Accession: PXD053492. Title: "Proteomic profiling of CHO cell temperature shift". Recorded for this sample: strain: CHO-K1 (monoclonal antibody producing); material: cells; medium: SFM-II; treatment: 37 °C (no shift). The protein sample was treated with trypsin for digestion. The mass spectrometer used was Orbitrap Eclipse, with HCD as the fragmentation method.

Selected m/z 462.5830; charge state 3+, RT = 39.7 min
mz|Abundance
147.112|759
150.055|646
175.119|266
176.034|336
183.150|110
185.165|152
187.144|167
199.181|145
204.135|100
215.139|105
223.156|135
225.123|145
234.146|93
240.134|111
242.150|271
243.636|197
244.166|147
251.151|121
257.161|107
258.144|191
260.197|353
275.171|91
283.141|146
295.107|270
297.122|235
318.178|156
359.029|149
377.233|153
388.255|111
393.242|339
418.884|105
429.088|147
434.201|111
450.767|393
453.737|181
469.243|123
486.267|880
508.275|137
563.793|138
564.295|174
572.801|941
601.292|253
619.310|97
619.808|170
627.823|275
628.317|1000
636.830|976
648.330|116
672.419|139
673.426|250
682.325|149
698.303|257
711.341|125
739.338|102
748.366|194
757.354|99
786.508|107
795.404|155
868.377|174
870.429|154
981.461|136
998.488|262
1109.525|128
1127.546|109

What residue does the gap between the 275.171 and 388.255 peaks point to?
The separation is 113.084, consistent with leucine or isoleucine (L/I) at residue mass 113.084.

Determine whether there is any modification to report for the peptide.
Modifications to report: none.

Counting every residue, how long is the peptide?
Length: 11 residues.

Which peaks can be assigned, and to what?
- 147.112: y1
- 225.123: b2-17
- 242.150: b2
- 257.161: y2-18
- 258.144: y2-17
- 275.171: y2
- 388.255: y3
- 450.767: y7^2
- 508.275: y8^2
- 563.793: y9-18^2
- 564.295: y9-18^2 iso1
- 572.801: y9^2
- 627.823: y10-18^2
- 628.317: y10-17^2
- 636.830: y10^2
- 739.338: b6-17
- 981.461: b8-17
- 998.488: b8

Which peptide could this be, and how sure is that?
- IQEDNRLELQK: near certain, 99%

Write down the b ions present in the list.
b2 and b8.